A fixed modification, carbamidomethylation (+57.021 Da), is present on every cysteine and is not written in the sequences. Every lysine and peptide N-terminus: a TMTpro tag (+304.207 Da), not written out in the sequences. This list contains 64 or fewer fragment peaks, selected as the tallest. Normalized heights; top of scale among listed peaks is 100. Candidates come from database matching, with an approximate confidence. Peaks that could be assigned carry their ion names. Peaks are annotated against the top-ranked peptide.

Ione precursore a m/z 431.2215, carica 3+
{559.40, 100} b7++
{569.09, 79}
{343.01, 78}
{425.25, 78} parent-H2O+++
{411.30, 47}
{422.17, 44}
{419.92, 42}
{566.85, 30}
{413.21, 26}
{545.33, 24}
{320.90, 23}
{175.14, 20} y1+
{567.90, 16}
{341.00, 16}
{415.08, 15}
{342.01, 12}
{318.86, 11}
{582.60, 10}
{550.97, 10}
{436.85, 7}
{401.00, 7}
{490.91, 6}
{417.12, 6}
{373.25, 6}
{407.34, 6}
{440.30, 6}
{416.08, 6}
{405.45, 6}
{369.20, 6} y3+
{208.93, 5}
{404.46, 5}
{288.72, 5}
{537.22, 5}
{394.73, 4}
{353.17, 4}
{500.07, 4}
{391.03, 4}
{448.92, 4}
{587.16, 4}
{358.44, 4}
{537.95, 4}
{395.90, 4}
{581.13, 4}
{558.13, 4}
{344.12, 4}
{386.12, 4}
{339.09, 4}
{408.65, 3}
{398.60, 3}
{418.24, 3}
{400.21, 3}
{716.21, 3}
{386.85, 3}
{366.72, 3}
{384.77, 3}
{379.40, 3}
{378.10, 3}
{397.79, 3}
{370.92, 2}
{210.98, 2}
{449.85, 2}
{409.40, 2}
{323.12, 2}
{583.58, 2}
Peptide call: DRESMGHR [0.98]
Share of listed intensity explained: 24%
Bond coverage: 2 of 7
Species: Homo sapiens
Precursor neutral mass: 1290.643 Da
Residues the ladder does not order: D1-M5, G6-H7

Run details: Organism(s): Homo sapiens. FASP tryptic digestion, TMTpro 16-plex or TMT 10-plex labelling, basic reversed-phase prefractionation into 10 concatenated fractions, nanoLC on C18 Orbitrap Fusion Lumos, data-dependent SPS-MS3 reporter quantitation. Peptides were produced with trypsin as the protease. Spectra were recorded on Orbitrap Fusion Lumos using CID fragmentation. Expect fragment mass errors of up to 0.5 m/z.